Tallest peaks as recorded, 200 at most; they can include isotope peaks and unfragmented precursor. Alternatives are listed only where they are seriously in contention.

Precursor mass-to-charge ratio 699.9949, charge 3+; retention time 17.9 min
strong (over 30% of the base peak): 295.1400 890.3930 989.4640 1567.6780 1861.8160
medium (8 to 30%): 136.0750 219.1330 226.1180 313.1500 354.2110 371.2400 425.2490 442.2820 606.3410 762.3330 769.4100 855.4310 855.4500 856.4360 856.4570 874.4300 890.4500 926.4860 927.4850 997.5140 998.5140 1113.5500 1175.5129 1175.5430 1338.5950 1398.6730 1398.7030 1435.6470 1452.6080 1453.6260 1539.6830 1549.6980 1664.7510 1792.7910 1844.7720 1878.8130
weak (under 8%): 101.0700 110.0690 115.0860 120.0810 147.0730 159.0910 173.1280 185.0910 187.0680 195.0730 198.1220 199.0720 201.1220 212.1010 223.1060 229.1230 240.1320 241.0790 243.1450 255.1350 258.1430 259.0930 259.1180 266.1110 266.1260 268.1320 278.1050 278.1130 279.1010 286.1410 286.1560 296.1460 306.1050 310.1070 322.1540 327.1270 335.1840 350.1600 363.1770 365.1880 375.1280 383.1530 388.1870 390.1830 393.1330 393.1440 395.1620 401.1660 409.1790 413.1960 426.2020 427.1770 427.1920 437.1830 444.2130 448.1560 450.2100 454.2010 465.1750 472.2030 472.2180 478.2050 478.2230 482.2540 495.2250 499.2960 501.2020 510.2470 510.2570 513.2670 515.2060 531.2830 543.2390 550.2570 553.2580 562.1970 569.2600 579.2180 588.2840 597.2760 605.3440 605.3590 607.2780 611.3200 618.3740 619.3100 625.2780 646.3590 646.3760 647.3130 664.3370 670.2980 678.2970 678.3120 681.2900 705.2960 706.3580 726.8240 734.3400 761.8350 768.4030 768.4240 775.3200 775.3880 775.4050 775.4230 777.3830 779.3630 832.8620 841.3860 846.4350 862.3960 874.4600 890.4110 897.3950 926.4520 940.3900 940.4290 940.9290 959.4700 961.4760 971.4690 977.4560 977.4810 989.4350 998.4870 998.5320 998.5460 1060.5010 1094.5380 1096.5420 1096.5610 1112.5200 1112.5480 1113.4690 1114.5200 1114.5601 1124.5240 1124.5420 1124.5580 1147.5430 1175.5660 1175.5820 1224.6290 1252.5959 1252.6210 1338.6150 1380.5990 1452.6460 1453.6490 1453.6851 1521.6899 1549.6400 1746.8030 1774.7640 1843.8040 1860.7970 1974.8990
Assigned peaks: y2 +IS (219.1330); y5 +PQS (531.2830); b5 (478.2050); b6 +F (625.2780); b6^2 (313.1500); b7 +H (762.3330); b8 +Q (890.3930); b9 +V (989.4640); b9^2 (495.2250); b10 +W (1175.5430); b10^2 (588.2840); b11 +Y (1338.5950); b12 +D (1453.6260); b13 +N (1567.6780); b14 +P (1664.7510); b14^2 (832.8620); b15 +Q (1792.7910); b16^2 +S (940.4290); y2-H2O (201.1220); y5-H2O (513.2670); b2-H2O (195.0730); b3-H2O (266.1110); b6-H2O (607.2780); b8-NH3^2 (437.1830); b9-H2O (971.4690); b12-H2O (1435.6470); b13-H2O (1549.6400); b13-H2O^2 (775.3200); b15-H2O (1774.7640); b16-H2O (1861.8160); b17-H2O (1974.8990); a2 (185.0910); a5 (450.2100); a6 (597.2760); a7 (734.3400); a8 (862.3960); a9 (961.4760); a10 (1147.5430); a13 (1539.6830); int. PQ-CO (198.1220); int. NP (212.1010); int. PQ (226.1180); int. HQ (266.1260); int. YD (279.1010); int. VW (286.1560); int. DNP (327.1270); int. PAGH (363.1770); int. YDN (393.1440); int. FHQ (413.1960); int. NPQS (427.1920); int. WYD (465.1750); int. PAGHF (510.2470); int. HFHQ (550.2570); int. WYDN (579.2180); int. PAGHFH (647.3130); immonium Q (101.0700); immonium H (110.0690); immonium F (120.0810); immonium Y (136.0750); immonium W (159.0910); b16^2 isotope (940.9290)
Candidate peptides:
- DPAGHFHQVWYDNPQSIS, 99%
Mods: none | Elemental formula: C95H128N26O29 | Calculated mass: 2096.9341 Da | Mass error: +13.7 ppm | Matched intensity: 44% | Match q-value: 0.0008 | Measured neutral mass: 2096.963 Da | Order not shown by the fragments: D1-H5, I17-S18

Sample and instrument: Source organism: Homo sapiens. HLA-DQ-bound peptides were purified with an HLA-DQ-specific antibody from 16 HLA-homozygous B lymphoblastoid cell lines covering 14 frequent HLA-DQ molecules. The data were used to train and evaluate a peptide presentation predictor and to test whether trans-only HLA-DQ alpha/beta variants contribute to the HLA-DQ immunopeptidome. Each cell line's eluate was fractionated by reversed-phase HPLC, and each fraction was run separately. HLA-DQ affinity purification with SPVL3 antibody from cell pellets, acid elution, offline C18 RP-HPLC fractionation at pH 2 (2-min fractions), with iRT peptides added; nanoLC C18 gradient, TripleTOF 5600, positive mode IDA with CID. Recorded for this sample: run type: fraction series; strain: IHW09061; material: HLA-homozygous B lymphoblastoid cells; medium: RPMI with 15% fetal bovine serum and sodium pyruvate; extract: HLA-DQ-bound peptides (SPVL3 antibody affinity eluate); fraction: RP-HPLC fraction 21. Protease digestion: not performed. Acquired on TripleTOF 5600.